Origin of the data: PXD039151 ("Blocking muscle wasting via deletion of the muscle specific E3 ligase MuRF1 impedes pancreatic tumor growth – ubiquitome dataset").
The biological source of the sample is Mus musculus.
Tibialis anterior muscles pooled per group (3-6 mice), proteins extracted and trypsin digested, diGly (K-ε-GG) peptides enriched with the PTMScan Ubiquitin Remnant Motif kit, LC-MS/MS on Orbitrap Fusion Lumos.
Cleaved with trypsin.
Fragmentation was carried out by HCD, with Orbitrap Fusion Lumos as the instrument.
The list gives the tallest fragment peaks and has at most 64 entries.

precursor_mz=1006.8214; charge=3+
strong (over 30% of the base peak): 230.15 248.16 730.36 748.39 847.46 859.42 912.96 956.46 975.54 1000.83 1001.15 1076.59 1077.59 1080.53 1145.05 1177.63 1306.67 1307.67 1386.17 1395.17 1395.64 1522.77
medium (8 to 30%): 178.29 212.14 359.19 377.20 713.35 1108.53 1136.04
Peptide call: TKSENGLEFTSSGSAN[Deamidated]TETTKVNGSLETK
Match confidence: moderate, 80%
Observed mass: 3017.442 Da
Explained peaks: y2 248.16, y3 377.20, y7 748.39, y8 847.46, y9 975.54, y10 1076.59, y11 1177.63, y12 1306.67, y14 1522.77, y18 2+ 912.96, y19 2+ 956.46, y21 2+ 1080.53, y22 2+ 1145.05, y27 2+ 1395.17, b2 230.15, b7 730.36, b8 859.42, b22 2+ 1136.04, b27 2+ 1386.17, y3-H2O 359.19, b2-H2O 212.14, b7-NH3 713.35, parent-H2O 3+ 1000.83, parent-NH3 3+ 1001.15, y10 M+1 1077.59, y12 M+1 1307.67